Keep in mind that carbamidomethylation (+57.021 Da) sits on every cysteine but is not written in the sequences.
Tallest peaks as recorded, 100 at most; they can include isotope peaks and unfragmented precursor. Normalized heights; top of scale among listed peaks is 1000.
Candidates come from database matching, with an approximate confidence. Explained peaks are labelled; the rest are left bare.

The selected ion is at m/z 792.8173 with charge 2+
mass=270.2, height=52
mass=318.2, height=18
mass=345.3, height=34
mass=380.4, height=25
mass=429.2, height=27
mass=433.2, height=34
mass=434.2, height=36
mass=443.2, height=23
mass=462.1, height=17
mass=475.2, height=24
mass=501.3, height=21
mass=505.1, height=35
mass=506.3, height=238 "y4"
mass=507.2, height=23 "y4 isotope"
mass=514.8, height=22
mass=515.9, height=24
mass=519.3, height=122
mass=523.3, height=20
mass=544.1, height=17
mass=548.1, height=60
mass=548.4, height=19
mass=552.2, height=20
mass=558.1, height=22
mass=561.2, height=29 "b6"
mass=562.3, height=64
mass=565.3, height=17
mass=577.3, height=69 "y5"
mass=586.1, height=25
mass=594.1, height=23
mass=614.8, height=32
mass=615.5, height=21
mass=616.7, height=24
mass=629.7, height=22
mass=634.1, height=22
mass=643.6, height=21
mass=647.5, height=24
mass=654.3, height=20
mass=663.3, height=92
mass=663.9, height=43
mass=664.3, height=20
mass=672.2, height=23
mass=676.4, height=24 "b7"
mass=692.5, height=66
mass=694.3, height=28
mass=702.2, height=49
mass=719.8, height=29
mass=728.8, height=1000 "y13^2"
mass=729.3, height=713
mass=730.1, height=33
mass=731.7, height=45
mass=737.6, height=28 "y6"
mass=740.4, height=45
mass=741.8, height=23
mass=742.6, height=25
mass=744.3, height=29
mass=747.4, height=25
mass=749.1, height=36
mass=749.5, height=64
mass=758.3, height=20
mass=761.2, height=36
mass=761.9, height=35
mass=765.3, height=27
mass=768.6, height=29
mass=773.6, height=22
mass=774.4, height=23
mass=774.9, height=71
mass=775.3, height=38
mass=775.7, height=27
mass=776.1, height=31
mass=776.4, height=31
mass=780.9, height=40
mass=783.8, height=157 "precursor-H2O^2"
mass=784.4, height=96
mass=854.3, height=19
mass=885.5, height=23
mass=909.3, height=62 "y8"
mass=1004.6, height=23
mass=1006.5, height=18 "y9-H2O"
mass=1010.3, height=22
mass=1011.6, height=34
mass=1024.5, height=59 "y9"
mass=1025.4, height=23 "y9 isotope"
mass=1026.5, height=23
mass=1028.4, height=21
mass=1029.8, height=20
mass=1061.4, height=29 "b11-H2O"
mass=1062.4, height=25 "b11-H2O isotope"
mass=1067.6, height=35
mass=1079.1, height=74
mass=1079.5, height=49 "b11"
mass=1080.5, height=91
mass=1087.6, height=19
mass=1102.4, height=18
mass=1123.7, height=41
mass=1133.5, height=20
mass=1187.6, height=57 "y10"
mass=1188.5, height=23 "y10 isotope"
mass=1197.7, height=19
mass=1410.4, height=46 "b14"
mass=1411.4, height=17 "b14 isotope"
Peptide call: GAPGDYDDGCAPAYR [confident, 99%]
Elemental formula: C66H93N19O25S
Calculated monoisotopic mass: 1583.6311 Da
Protein match: Protein kinase domain-containing protein (AB1Y20_013284, A0AB34IL67)
Residues: 312-326
Species: Prymnesium parvum
Neutral mass: 1583.620 Da
Order taken from the database: G1-A2, P3-D5, D8-G9, P12-Y14

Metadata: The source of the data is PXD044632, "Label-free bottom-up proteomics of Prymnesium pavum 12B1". Sample: Prymnesium parvum. Sample conditions: strain: 12B1; material: lyophilized cell pellet; extract: tryptic peptides (urea/SDS lysate). Peptides were generated by digestion with trypsin. Mass spectrometer: Orbitrap Fusion. Fragmentation method: CID. Expect fragment mass errors of up to 0.5 m/z.